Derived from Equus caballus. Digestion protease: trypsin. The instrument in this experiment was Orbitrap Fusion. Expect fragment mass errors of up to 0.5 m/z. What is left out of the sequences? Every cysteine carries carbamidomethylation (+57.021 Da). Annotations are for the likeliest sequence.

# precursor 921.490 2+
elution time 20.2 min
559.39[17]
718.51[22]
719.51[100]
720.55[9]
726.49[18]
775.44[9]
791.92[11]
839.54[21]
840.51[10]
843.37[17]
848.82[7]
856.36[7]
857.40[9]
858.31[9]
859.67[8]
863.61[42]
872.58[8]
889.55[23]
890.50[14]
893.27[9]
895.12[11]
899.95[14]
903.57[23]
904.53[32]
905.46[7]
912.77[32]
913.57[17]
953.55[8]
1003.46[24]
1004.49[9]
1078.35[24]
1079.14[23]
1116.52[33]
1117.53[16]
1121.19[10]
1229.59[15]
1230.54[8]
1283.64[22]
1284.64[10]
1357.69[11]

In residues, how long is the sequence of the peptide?
The peptide is 17 residues long.

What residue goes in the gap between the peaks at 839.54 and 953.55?
Gap of 114.01 observed, consistent with residue mass 114.04 for asparagine (N).

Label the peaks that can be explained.
559.39 [y5], 775.44 [y7], 889.55 [y8], 1003.46 [y9], 1116.52 [y10], 1229.59 [y11], 1357.69 [y12], 857.40 [y16^2], 726.49 [b7], 839.54 [b8], 953.55 [b9], 1283.64 [b12], 872.58 [y8-NH3], 912.77 [precursor-H2O^2], 840.51 [b8 M+1], 890.50 [y8 M+1], 1004.49 [y9 M+1], 1117.53 [y10 M+1], 1230.54 [y11 M+1], 1284.64 [b12 M+1]

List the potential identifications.
KGGEIQILNNTDNQGIK - very high